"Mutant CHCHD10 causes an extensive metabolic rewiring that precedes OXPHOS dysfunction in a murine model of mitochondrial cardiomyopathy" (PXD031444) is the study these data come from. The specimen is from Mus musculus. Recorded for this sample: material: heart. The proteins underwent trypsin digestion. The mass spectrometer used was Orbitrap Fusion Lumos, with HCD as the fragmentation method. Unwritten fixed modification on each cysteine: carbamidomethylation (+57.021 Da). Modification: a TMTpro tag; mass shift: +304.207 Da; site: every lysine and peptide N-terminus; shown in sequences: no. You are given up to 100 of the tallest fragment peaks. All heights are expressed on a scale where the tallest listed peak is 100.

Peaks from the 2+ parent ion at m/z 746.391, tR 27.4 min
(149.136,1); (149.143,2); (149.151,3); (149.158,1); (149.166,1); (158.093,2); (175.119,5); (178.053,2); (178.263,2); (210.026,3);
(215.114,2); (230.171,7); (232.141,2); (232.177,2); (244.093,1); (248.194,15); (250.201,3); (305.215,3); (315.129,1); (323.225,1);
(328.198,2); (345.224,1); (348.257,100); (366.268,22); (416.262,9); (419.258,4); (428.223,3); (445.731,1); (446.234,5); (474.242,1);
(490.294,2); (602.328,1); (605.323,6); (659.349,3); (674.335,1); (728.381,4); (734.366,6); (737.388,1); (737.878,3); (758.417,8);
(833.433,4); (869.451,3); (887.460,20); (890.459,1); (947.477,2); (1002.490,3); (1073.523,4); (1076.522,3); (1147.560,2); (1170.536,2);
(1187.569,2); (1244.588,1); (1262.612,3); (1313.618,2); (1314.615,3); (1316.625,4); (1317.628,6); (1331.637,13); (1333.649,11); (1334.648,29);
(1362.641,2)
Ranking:
  NADEVGGEALGR (prob. 99%)
Modifications: only the fixed ones
Monoisotopic mass: 1490.7650 Da
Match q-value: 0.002
Measured neutral mass: 1490.767 Da
Termini: one end was not made by the enzyme
Interpreted peaks: 887.460 y9, 416.262 y4, 758.417 y8, 734.366 b4, 605.323 b3, 175.119 y1, 1073.523 y11, 833.433 b5, 419.258 b1, 659.349 y7, 1002.490 y10, 305.215 cleaved tag, 1076.522 b8, 869.451 y9-18, 737.878 precursor-17(2+), 1147.560 b9, 947.477 b7, 232.141 y2, 158.093 y1-17, 490.294 b2, 328.198 y3-17, 215.114 y2-17, 244.093 int. GGE, 315.129 int. GGEA, 602.328 y6, 345.224 y3, 890.459 b6, 737.388 precursor-18(2+)